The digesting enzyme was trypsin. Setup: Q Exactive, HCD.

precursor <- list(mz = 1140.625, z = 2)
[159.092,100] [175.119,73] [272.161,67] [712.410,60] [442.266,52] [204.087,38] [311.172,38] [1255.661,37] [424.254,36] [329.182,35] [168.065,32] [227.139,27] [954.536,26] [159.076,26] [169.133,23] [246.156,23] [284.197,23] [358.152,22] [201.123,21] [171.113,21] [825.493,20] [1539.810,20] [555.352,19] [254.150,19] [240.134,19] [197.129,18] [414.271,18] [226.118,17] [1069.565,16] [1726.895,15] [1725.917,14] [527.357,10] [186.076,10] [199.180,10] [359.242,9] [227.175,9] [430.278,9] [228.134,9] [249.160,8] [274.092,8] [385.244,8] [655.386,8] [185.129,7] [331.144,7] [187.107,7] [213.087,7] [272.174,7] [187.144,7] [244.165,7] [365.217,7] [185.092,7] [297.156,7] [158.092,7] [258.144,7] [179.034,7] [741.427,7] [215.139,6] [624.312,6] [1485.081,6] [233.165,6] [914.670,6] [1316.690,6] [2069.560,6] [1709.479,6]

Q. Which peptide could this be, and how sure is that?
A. SAILGLWGNISVDEIGPQALAR
Posterior probability: 99%

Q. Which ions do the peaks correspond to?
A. 175.119 y(1) | 246.156 y(2) | 359.242 y(3) | 430.278 y(4) | 655.386 y(6) | 712.410 y(7) | 825.493 y(8) | 954.536 y(9) | 1069.565 y(10) | 1255.661 y(12) | 1539.810 y(15) | 159.076 b(2) | 272.161 b(3) | 385.244 b(4) | 442.266 b(5) | 555.352 b(6) | 741.427 b(7) | 158.092 y(1)-NH3 | 254.150 b(3)-H2O | 424.254 b(5)-H2O | 244.165 a(3) | 414.271 a(5) | 527.357 a(6) | 171.113 internal-LG | 185.129 internal-AI | 187.107 internal-SV | 199.180 internal-IL-CO | 201.123 internal-IS | 226.118 internal-PQ | 227.175 internal-IL | 228.134 internal-NI | 284.197 internal-ILG | 297.156 internal-PQA | 358.152 internal-WGN | 159.092 W immonium

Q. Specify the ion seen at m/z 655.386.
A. The annotation at m/z 655.386 is y(6), which stands for the last 6 residues (PQALAR), charge 1+.

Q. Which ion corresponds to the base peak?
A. m/z 159.092 is labelled W immonium, which refers to the immonium ion of tryptophan.

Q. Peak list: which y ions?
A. y1, y2, y3, y4, y6, y7, y8, y9, y10, y12 and y15.